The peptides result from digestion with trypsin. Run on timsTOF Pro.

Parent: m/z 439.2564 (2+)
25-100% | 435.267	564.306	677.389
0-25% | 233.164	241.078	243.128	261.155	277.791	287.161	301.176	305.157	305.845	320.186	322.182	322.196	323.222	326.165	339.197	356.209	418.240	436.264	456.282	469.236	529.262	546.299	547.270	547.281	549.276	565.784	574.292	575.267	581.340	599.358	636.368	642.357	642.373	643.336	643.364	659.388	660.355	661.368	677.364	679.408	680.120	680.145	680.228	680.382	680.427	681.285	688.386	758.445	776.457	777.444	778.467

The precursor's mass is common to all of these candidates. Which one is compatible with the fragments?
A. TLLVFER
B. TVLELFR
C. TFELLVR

TVLELFR, candidate B.

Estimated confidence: 0.99
Marked peaks:
243.128	internal LE
261.155	internal LF
305.157	y2-NH3
322.182	y2
339.197	y5 2+
418.240	y3-NH3
435.267	y3
546.299	y4-H2O
547.281	y4-NH3
564.306	y4
660.355	y5-NH3
677.389	y5
758.445	y6-H2O
776.457	y6